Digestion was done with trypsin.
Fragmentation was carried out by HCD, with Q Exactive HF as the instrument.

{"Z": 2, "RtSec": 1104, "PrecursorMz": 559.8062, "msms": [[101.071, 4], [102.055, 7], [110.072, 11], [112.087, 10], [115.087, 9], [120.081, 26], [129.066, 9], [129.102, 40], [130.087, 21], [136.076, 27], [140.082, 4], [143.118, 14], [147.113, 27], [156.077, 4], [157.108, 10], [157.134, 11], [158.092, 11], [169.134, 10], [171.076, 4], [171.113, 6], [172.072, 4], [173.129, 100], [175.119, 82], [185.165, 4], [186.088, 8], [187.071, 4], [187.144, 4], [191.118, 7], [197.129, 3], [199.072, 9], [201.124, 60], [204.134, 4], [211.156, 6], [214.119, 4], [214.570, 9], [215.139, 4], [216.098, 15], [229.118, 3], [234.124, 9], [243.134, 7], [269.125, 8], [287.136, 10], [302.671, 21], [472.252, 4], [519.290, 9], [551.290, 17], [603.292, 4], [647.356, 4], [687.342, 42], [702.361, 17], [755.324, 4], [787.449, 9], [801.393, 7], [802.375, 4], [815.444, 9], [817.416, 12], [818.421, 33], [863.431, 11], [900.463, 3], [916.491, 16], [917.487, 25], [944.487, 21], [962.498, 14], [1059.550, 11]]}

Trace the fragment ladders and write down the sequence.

The precursor is at m/z 559.8062, its charge is 2+, and its neutral mass is 1117.598 Da.

y ladder, starting at 19.018 for water plus a proton, read from the C-terminus:
y1 175.119: +156.101 = R
y 647.356: +472.237 = an unresolved gap
y 863.431: +216.075 = perhaps C + L/I, or D + T, or E + S (order unknown)
y 962.498: +99.067 = V
Remaining mass between the last y ion and MH+: 156.11 = R

The b series goes from the N-terminus, and its starting value is a proton (1.007):
b 472.252: +471.245 = an unresolved gap
b 603.292: +131.040 = M
b 702.361: +99.069 = V
b 815.444: +113.083 = L/I
b 944.487: +129.043 = E
Beyond the last b ion, up to the whole peptide (MH+, less water): 156.11 = R

So far the sequence reads RV(216.075 Da)MVLER, with masses in place of the unread parts. L = Leu or Ile.

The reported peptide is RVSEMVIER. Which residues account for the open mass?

216.075 Da is SE, whose residues add up to 216.075.
Calculated mass 1117.591 Da; observed 1117.598 Da.

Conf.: near certain
Peak identities: immonium E at 102.055, immonium R-NH3 at 112.087, y1-H2O at 157.108, y1-NH3 at 158.092, y1 at 175.119, y2-NH3 at 287.136, b4 at 472.252, precursor-NH3++ at 551.290, b5 at 603.292, y5 at 647.356, b6 at 702.361, a7 at 787.449, b7 at 815.444, y7 at 863.431, a8 at 916.491, b8 at 944.487, y8 at 962.498